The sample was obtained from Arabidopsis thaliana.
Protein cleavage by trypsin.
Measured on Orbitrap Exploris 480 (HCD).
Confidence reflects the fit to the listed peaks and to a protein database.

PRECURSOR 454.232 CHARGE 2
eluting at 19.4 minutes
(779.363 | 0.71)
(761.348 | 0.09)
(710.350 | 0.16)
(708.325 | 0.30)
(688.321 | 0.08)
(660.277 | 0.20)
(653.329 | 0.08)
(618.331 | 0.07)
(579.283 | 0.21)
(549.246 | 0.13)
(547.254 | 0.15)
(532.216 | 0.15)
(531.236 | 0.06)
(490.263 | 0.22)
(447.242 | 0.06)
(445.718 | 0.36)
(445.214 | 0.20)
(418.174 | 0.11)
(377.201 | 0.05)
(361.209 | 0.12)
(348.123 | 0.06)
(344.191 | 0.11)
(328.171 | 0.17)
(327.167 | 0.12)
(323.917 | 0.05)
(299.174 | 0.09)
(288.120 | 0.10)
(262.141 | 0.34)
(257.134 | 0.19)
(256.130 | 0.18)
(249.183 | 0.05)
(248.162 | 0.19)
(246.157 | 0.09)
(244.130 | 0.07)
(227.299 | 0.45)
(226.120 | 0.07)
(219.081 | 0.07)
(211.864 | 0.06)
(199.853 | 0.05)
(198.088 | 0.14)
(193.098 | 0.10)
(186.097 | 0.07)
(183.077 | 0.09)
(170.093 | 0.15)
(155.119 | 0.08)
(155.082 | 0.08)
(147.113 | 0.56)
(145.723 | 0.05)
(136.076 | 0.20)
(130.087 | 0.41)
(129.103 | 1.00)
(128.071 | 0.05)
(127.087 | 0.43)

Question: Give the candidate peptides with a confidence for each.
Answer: KAESMVDK
P(correct): 99%

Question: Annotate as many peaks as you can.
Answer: 129.103: y1-H2O, 130.087: y1-NH3, 147.113: y1, 244.130: y2-H2O, 262.141: y2, 288.120: int AES, 348.123: int ESM, 361.209: y3, 445.718: precursor-NH3(2+), 547.254: b5, 579.283: y5, 708.325: y6, 761.348: b7, 779.363: y7

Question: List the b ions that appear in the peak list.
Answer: b5 and b7.

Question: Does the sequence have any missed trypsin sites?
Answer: missed=1; after K1.